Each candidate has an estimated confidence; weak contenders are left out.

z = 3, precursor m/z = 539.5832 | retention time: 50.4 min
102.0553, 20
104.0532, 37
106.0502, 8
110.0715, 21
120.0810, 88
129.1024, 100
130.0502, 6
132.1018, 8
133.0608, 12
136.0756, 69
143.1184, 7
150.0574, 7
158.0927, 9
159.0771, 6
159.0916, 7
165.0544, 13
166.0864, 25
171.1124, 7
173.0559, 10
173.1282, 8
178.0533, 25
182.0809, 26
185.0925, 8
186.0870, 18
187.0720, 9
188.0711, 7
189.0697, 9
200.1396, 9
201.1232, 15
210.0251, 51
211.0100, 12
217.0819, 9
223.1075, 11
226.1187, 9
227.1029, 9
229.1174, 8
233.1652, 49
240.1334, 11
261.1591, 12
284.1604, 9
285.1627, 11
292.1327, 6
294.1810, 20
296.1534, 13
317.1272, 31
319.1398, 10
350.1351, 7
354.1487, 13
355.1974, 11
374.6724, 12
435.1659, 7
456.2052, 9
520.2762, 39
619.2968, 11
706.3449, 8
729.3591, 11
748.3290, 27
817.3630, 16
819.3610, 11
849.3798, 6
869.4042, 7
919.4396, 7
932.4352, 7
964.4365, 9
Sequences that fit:
- SHHSGLEYADPEKF, probability 0.90
Modifications: none
Chemical formula: C72H101N19O24
Monoisotopic mass: 1615.7267 Da
Precursor mass error: +0.7 ppm
Share of listed intensity explained: 32%
Cleavages seen: 6 of 13
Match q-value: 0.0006
Organism: Homo sapiens
Fragment matches: E immonium at 102.0553 | H immonium at 110.0715 | F immonium at 120.0810 | Y immonium at 136.0756 | y1 at 166.0864 | y2 at 294.1810 | internal-YAD at 350.1351 | internal-PEK at 355.1974 | b7++ at 374.6724 | b8++ at 456.2052 | y4 at 520.2762 | b6 at 619.2968 | y6 at 706.3449 | y7 at 869.4042 | b9-H2O at 964.4365

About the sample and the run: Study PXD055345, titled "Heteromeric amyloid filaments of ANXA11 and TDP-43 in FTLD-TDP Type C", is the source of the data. Biological source: Homo sapiens. Conditions of this sample: material: prefrontal cortex, sarkosyl-insoluble filament extract; clinical group: FTLD-TDP type C; extract: sarkosyl-insoluble, chymotrypsin digest; fraction: 1. Proteolysis: chymotrypsin. Fragmentation: HCD; instrument: Q Exactive Plus.